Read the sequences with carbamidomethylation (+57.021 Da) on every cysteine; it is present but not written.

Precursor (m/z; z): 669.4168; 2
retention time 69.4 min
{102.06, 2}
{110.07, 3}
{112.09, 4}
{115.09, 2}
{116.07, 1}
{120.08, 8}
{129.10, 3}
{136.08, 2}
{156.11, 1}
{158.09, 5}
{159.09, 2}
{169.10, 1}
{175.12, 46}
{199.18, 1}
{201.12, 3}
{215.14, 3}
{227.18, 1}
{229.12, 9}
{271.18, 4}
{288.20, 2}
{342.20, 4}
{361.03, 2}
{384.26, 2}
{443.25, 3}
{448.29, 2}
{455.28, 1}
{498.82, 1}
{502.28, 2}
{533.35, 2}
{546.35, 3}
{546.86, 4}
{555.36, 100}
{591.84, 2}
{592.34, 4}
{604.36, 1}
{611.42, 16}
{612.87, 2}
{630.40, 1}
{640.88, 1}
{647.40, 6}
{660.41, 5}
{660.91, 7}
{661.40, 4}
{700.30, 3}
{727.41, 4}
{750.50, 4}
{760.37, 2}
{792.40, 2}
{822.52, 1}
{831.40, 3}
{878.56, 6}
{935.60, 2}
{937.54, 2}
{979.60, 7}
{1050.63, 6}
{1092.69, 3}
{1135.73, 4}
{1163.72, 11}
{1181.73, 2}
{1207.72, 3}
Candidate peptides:
1) LDLTQRPILLR, very high
Mods: none
Elemental formula: C60H108N18O16
Calculated mass: 1336.8191 Da
Error: -0.0 ppm
Explained intensity: 78%
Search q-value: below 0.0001
Source protein: Ribose-5-phosphate isomerase A (rpiA, A1B891)
Location: 161-171
Neutral mass: 1336.819 Da
Fragment assignments: y9 2+ = 555.36; y1 = 175.12; y5 = 611.42; b10 = 1163.72; b2 = 229.12; precursor-NH3 2+ = 660.91; y8-NH3 = 979.60; y7-NH3 = 878.56; b9 = 1050.63; precursor-H2O 2+ = 660.41; y1-NH3 = 158.09; a10 = 1135.73; y6-NH3 = 750.50; b6 = 727.41; Imm-R-NH3 = 112.09; y2-NH3 = 271.18; b3 = 342.20; a2 = 201.12; y9-NH3 = 1092.69; y9-H2O 2+ = 546.35; y10-NH3 = 1207.72; LT internal = 215.14; b4 = 443.25; y10 2+ = 612.87; y2 = 288.20; b8 = 937.54; y7 2+ = 448.29; IL internal = 227.18; y8 2+ = 498.82; IL-CO internal = 199.18; y10-NH3 2+ = 604.36

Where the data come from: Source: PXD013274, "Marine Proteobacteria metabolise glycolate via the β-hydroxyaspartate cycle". The material is from Paracoccus denitrificans PD1222. Recorded for this sample: strain: PD1222; material: cells; time: mid-exponential phase; extract: SDS lysate, tryptic peptides (SP3). Protein cleavage by trypsin. Which instrument? Q Exactive.